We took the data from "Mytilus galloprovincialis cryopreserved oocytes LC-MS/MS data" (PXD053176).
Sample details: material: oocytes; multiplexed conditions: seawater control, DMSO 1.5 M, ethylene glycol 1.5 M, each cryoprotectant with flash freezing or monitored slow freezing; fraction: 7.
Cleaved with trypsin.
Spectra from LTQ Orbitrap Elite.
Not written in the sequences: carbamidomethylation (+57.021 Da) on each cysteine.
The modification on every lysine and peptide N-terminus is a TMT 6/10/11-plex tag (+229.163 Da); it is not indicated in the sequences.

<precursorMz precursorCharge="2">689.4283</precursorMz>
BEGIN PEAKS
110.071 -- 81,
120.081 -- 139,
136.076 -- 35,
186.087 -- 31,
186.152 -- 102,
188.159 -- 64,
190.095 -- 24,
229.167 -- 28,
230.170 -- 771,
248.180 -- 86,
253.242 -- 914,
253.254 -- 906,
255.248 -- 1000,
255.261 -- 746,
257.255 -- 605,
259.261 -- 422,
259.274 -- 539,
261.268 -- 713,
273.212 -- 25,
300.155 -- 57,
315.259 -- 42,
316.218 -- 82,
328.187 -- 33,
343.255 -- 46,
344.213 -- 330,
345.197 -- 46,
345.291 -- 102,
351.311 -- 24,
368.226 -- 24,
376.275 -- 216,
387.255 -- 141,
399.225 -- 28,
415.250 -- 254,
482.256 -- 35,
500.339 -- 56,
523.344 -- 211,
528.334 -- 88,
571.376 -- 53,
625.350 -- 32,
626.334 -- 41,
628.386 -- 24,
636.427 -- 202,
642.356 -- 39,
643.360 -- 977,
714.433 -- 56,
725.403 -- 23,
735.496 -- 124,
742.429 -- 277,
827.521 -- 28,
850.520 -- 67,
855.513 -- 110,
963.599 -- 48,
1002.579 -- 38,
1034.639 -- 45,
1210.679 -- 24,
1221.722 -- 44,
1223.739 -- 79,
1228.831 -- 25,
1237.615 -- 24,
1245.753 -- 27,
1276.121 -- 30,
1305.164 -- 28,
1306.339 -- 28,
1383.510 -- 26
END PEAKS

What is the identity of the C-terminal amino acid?
Lysine, written K.

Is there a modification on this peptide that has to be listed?
No, none.

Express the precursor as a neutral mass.
Multiplying (m/z − 1.00728) by 2 gives a neutral mass of 1376.842 Da.

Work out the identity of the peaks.
376.28 [y1 +K], 523.34 [y2 +F], 636.43 [y3 +I], 735.50 [y4 +V], 850.52 [y5 +D], 963.60 [y6 +L], 1034.64 [y7 +A], 344.21 [b1 +N], 415.25 [b2 +A], 528.33 [b3 +L], 643.36 [b4 +D], 742.43 [b5 +V], 855.51 [b6 +I], 1002.58 [b7 +F], 625.35 [b4-H2O], 626.33 [b4-NH3], 725.40 [b5-NH3], 316.22 [a1], 387.26 [a2], 500.34 [a3], 714.43 [a5], 827.52 [a6], 300.16 [internal-ALD], 328.19 [internal-LDV], 399.23 [internal-ALDV], 120.08 [F immonium], 230.17 [cleaved tag]

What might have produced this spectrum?
NALDVIFK 99%

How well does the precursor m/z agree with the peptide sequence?
The calculated m/z equals 689.4289; accordingly, the error equals -0.9 ppm.

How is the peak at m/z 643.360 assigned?
The ion b4 accounts for m/z 643.360: the first 4 residues (NALD), charge 1+.

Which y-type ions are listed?
y1, y2, y3, y4, y5, y6 and y7.

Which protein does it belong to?
Solute carrier family 25 (Mitochondrial oxoglutarate transporter), member 11 (MGAL_10B026919, A0A8B6HFA9), residues 160 to 167.